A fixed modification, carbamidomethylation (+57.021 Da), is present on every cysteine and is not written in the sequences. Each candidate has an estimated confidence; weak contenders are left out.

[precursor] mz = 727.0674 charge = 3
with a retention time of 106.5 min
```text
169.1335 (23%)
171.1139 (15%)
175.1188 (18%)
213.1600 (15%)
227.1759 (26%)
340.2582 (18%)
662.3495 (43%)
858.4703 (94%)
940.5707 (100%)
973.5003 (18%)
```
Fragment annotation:
y1 175.1188
y6 662.3495
y8 858.4703
y9 973.5003
b2 227.1759
b3 340.2582
int. AV 171.1139
Peptide: LLILDEPLEAVDPVSGETIR, probability 90%
Modifications: none
Theoretical neutral mass: 2178.1784 Da
Mass error: +0.9 ppm
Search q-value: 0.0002

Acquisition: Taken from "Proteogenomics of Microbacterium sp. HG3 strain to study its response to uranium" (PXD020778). organism=Microbacterium sp. The sample: strain: HG3. Proteins were digested with trypsin. Mass spectrometer: Q Exactive HF.